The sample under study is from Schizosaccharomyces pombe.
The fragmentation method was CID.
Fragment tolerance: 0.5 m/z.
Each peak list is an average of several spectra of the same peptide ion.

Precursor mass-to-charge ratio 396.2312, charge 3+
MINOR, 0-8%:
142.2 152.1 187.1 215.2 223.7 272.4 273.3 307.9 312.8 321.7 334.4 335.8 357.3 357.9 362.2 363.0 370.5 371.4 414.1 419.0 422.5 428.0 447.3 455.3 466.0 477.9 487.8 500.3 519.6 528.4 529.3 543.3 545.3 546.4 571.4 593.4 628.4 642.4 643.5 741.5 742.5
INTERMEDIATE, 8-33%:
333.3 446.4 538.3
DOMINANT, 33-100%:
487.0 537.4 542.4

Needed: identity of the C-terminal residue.
Lysine (K).

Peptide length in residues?
11 residues in total.

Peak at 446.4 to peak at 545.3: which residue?
The gap equals 98.9 and corresponds to valine (V), which has a residue mass of 99.1.

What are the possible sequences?
LTERAAVLGEK (99%)

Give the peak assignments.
[(215.2, "b2"), (223.7, "y4^2+"), (321.7, "b6^2+"), (333.3, "y3"), (371.4, "b7^2+"), (422.5, "y8^2+"), (428.0, "b8^2+"), (446.4, "y4"), (477.9, "y9-H2O^2+"), (487.0, "y9^2+"), (537.4, "y10^2+"), (545.3, "y5"), (546.4, "y5 iso1"), (571.4, "b5"), (642.4, "b6"), (643.5, "b6 iso1"), (741.5, "b7"), (742.5, "b7 iso1")]

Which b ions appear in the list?
b2, b5, b6, b7 and b8.